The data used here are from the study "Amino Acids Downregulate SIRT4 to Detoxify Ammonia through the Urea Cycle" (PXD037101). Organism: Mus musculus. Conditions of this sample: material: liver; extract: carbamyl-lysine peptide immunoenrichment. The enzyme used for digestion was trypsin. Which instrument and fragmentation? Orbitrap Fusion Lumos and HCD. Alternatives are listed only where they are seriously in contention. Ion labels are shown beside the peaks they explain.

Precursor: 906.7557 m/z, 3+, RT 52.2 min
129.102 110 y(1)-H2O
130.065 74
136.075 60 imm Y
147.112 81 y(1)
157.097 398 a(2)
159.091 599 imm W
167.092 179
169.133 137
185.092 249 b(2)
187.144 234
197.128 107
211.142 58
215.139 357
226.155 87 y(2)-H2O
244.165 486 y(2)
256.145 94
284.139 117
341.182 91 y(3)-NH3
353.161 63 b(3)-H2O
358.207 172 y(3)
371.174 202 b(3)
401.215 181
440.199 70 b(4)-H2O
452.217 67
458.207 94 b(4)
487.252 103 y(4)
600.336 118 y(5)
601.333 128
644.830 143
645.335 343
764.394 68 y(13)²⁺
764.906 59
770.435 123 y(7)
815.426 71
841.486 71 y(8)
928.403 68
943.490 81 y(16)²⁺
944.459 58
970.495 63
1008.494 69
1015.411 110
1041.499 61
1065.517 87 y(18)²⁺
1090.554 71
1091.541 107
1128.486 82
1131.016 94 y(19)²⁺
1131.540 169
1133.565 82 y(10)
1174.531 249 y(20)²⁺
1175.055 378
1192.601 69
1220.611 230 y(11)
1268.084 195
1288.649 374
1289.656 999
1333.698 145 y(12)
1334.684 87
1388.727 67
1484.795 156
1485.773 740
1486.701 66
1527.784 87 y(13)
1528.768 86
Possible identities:
#1 SPWSMDENLMH[Carbamidomethyl]ISYEAGILENPK 90%
PTMs: carbamidomethylation on H11
Molecular formula: C119H180N30O39S2
Error: -0.5 ppm
Bonds covered: 16 of 22
From protein: Argininosuccinate synthase (Ass1, P16460)
Residues: 177-199
Organism: Mus musculus